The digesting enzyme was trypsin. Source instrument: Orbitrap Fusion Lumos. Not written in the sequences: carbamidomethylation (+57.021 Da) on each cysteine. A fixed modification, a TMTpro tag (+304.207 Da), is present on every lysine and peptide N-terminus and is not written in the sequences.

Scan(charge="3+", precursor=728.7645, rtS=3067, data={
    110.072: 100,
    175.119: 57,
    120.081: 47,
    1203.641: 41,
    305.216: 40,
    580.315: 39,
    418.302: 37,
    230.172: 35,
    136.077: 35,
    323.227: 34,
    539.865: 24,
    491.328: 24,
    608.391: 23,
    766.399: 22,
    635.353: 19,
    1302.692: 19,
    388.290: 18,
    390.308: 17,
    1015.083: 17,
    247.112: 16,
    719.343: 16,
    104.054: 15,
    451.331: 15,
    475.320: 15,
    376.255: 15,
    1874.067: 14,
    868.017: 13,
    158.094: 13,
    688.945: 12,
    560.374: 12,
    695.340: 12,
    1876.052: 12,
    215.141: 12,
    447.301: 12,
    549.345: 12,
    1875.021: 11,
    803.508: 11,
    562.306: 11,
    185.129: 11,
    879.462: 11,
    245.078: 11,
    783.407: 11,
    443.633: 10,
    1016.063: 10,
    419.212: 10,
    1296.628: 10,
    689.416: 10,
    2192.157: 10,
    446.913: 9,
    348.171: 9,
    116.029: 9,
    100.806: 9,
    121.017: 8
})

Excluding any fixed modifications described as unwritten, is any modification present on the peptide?
No, nothing to report.

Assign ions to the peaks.
| m/z | ion |
|---|---|
| 175.119 | y1 +R |
| 580.315 | y4 +ELY |
| 695.340 | y5 +D |
| 348.171 | y5++ |
| 879.462 | y7 +AL |
| 1203.641 | y10 +PLN |
| 418.302 | b1 +L |
| 549.345 | b2 +M |
| 491.328 | b3++ +K |
| 539.865 | b4++ +P |
| 688.945 | b7++ +LNA |
| 158.094 | y1-NH3 |
| 562.306 | y4-H2O |
| 390.308 | a1 |
| 104.054 | M immonium |
| 136.077 | Y immonium |
| 305.216 | whole tag |

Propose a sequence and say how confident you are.
LMKPLNALDELYR
Estimated probability: 99%

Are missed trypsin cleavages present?
None were missed.

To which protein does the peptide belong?
Phosphatidylinositol 3,4,5-trisphosphate-dependent Rac exchanger 2 protein (Prex2, Q3LAC4), residues 1464 to 1476.

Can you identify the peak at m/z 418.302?
m/z 418.302, ion b1, the first residue (L), charge 1+.

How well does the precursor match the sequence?
The calculated m/z equals 728.7617; accordingly, the error equals +3.8 ppm.